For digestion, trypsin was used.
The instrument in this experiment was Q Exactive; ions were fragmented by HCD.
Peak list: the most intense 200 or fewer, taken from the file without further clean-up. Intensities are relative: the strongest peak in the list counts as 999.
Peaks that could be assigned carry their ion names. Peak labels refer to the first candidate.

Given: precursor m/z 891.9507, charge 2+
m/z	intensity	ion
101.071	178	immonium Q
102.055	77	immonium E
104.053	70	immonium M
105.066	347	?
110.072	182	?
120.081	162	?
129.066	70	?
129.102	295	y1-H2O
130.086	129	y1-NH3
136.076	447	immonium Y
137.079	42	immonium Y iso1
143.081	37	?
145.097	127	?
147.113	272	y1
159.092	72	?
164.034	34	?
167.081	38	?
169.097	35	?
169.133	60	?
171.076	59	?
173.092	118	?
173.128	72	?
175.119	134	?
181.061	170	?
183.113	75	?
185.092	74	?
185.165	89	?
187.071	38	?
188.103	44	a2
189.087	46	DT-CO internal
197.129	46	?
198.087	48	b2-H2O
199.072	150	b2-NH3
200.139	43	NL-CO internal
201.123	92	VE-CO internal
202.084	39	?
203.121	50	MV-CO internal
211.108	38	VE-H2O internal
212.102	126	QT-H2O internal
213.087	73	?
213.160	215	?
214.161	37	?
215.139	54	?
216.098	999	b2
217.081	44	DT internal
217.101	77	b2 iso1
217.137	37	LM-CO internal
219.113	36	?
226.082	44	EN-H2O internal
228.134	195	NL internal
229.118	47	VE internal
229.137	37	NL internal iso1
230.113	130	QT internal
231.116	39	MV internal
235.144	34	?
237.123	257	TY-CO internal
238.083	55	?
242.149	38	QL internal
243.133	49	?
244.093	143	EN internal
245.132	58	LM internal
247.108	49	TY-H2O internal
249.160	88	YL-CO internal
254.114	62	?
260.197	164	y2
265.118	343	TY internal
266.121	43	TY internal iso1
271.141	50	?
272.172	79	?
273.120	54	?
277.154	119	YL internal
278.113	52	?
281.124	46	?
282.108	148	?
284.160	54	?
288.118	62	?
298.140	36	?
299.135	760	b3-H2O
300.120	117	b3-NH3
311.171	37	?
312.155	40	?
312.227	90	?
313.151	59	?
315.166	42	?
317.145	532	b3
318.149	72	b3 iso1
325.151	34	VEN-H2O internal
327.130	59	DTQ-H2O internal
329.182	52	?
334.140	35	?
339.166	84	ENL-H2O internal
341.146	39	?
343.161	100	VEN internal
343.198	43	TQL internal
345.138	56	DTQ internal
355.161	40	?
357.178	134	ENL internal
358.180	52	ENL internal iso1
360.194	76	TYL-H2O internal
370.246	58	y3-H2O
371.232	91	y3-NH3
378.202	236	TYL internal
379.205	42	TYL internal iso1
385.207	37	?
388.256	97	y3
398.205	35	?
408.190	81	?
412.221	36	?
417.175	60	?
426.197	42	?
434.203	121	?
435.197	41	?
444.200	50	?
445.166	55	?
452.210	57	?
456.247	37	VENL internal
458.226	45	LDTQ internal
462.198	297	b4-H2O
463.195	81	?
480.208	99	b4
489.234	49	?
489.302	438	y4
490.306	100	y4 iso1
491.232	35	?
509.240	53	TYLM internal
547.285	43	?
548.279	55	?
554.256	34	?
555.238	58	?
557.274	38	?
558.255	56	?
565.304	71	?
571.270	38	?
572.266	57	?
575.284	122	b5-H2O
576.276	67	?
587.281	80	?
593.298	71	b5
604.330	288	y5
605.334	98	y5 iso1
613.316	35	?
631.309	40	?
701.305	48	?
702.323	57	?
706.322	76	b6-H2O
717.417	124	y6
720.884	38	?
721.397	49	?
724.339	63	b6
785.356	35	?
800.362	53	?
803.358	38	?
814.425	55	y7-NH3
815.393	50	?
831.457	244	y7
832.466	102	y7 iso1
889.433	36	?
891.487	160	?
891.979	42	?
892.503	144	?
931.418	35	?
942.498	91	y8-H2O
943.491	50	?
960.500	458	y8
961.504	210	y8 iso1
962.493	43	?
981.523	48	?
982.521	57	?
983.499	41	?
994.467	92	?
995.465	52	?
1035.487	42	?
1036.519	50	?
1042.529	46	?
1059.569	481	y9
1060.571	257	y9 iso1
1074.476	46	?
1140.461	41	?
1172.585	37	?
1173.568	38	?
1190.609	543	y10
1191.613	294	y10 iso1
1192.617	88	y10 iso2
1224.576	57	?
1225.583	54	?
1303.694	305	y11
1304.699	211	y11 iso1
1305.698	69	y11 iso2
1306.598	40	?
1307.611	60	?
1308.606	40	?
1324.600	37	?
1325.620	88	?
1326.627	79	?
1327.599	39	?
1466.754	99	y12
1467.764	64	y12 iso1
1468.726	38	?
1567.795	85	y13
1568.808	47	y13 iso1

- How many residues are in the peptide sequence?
  It has 15 residues.

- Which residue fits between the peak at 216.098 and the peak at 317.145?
  Observed difference: 101.047. Matching residue: threonine (T). Residue mass: 101.048.

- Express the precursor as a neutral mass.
  Computed: 1781.887 Da. Method: (m/z − 1.00728) × 2.

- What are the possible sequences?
  1. SQTYLMVENLDTQLK [very strong]

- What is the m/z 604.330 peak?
  You are looking at y5 at m/z 604.330, which corresponds to the last 5 residues (DTQLK), charge 1+.

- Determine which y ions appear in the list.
  y1, y2, y3, y4, y5, y6, y7, y8, y9, y10, y11, y12 and y13.

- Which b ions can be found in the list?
  b2, b3, b4, b5 and b6.